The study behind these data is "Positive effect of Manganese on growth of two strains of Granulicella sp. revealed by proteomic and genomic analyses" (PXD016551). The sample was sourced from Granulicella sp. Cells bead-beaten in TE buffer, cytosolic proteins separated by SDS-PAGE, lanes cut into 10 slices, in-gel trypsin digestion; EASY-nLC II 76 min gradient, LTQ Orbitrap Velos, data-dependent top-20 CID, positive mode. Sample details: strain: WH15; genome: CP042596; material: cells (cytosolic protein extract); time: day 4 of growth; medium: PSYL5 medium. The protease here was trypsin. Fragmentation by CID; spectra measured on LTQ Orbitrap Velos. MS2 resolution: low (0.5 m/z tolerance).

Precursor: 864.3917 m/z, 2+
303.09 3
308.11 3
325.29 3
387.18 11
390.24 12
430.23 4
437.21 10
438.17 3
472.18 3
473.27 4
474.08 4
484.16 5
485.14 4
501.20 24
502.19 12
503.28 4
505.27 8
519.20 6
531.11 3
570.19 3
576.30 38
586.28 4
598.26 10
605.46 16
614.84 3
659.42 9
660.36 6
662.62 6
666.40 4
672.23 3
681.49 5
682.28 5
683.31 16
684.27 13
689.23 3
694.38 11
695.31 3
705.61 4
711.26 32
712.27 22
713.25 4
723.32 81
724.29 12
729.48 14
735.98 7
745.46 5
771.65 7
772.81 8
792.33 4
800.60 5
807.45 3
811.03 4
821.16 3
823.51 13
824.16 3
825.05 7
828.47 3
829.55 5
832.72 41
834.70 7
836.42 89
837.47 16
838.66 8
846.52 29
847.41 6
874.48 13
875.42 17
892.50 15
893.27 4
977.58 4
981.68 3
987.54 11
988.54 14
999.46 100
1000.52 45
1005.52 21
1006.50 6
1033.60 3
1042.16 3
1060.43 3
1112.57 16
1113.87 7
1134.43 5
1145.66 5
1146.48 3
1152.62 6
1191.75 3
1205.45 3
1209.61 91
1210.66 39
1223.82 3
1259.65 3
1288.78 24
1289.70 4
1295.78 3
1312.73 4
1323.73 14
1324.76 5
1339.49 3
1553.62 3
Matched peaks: 303.09 y3; 387.18 b4-H2O; 390.24 y4; 501.20 b5-H2O; 505.27 y5; 519.20 b5; 576.30 y6; 598.26 b6-H2O; 605.46 y11^2; 711.26 b7-H2O; 723.32 y7; 724.29 y7+i; 729.48 b7; 735.98 y13^2; 836.42 y8; 837.47 y8+i; 874.48 b8-H2O; 875.42 b8-NH3; 892.50 b8; 987.54 b9-H2O; 988.54 b9-NH3; 999.46 y9; 1000.52 y9+i; 1005.52 b9; 1006.50 b9+i; 1112.57 y10; 1134.43 b10-H2O; 1152.62 b10; 1209.61 y11; 1210.66 y11+i; 1323.73 y12; 1324.76 y12+i; 1553.62 b15
Likeliest peptide: EGAM(+15.99)NPIYIM(+15.99)ADSGAR (very high, 99%)
Modified residues: oxidation on M4 and oxidation on M10
Formula: C71H114N20O26S2
Calculated monoisotopic mass: 1726.7655 Da
Mass error: +2.0 ppm
Explained intensity: 65%
Cleavages seen: 12 of 15
Precursor neutral mass: 1726.769 Da
Order taken from the database: E1-A3, G14-A15